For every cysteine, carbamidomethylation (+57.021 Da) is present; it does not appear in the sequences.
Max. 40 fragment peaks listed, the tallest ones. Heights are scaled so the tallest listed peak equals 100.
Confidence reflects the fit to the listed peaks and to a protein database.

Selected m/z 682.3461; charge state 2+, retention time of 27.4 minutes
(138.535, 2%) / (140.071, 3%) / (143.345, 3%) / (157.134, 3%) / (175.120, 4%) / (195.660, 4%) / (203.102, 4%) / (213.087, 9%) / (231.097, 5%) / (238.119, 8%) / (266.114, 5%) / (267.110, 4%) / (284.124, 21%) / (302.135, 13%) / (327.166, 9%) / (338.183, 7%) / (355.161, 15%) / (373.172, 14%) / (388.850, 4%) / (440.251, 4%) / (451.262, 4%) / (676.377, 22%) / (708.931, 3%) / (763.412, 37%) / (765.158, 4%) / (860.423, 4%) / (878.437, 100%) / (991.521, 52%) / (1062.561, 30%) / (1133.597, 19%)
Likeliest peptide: ETAAIN(+0.98)SPQIYR (confidence 0.99)
Mods: deamidation on N6
Molecular formula: C59H94N16O21
Protein match: Acetate--CoA ligase (acsA2, A0A0D8FRT3)
Organism: Ferrimicrobium acidiphilum
Annotation: y1 +R (175.120), y2 +Y (338.183), y3 +I (451.262), y5 +PQ (676.377), y6 +S (763.412), y7 +N(+0.98) (878.437), y8 +I (991.521), y9 +A (1062.561), y10 +A (1133.597), b2 +ET (231.097), b3 +A (302.135), b4 +A (373.172), y7-H2O (860.423), b2-H2O (213.087), b3-H2O (284.124), b4-H2O (355.161), a2 (203.102)

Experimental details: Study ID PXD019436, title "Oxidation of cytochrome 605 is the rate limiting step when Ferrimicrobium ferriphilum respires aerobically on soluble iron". Material from Ferrimicrobium acidiphilum DSM 19497 was analysed. Sample conditions: strain: DSM 19497; material: cells. Digestion of the proteins employed trypsin. Instrument: Orbitrap Fusion (fragmentation by HCD).